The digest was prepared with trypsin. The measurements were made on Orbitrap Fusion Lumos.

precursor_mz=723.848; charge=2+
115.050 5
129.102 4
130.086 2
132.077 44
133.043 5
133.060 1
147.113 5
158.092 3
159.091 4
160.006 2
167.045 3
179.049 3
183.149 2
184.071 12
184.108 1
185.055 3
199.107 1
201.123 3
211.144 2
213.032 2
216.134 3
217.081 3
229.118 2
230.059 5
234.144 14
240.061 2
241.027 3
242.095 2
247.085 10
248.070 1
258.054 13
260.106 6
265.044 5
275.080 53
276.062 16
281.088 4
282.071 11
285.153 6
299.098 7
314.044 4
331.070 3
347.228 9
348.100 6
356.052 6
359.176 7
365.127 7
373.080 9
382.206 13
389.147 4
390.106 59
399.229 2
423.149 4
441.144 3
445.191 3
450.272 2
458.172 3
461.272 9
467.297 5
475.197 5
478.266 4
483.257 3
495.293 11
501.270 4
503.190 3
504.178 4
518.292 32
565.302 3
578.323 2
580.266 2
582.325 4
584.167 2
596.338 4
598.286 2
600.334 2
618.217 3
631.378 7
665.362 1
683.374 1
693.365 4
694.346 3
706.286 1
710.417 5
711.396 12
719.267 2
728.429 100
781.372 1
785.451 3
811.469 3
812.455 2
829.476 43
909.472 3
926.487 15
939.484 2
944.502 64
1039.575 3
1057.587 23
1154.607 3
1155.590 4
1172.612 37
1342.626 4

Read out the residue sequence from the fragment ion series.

With a charge of 2+, the precursor at m/z 723.848 amounts to 1445.681 Da as a neutral molecule.

y ladder from the C-terminus, baseline water + proton = 19.018:
y1 147.113: +128.095 = K
y2 234.144: +87.031 = S
y3 347.228: +113.084 = L/I
y4 461.272: +114.044 = N
y5 518.292: +57.020 = G
y6 631.378: +113.086 = L/I
y7 728.429: +97.051 = P
y8 829.476: +101.047 = T
y9 944.502: +115.026 = D
y10 1057.587: +113.085 = L/I
y11 1172.612: +115.025 = D
From the final y ion to the full peptide (MH+): 274.08 = tentatively C(+57.02) + N, order unknown

Starting from a proton (1.007), the b series reads from the N-terminus:
b2 275.080: +274.073 = tentatively C(+57.02) + N, order unknown
b3 390.106: +115.026 = D
b4 503.190: +113.084 = L/I
b5 618.217: +115.027 = D
b6 719.267: +101.050 = T

Reading, N- to C-terminus: [gap 274.073]DLDTPLGNLSK (unresolved stretches are given as masses). I and L are not distinguished.

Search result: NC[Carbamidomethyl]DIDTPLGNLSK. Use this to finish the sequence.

Gap 274.073 -> NC[Carbamidomethyl] (274.074)
The peptide's calculated mass is 1445.682 Da.

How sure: confident
Fragment annotation:
129.102: y1-H2O
130.086: y1-NH3
133.043: immonium C(cam)
147.113: y1
183.149: PL-CO internal
199.107: TP internal
201.123: LS internal
211.144: PL internal
216.134: y2-H2O
217.081: DT internal
229.118: DI internal
234.144: y2
247.085: a2
248.070: C[Carbamidomethyl]D-CO internal
258.054: b2-NH3
275.080: b2
276.062: C[Carbamidomethyl]D internal
285.153: LGN internal
347.228: y3
373.080: b3-NH3
382.206: PLGN internal
389.147: C[Carbamidomethyl]DI internal
390.106: b3
445.191: DIDT internal
461.272: y4
475.197: a4
495.293: PLGNL internal
501.270: y5-NH3
503.190: b4
504.178: C[Carbamidomethyl]DID internal
518.292: y5
582.325: PLGNLS internal
618.217: b5
631.378: y6
710.417: y7-H2O
711.396: y7-NH3
719.267: b6
728.429: y7
811.469: y8-H2O
812.455: y8-NH3
829.476: y8
926.487: y9-H2O
944.502: y9
1039.575: y10-H2O
1057.587: y10
1154.607: y11-H2O
1155.590: y11-NH3
1172.612: y11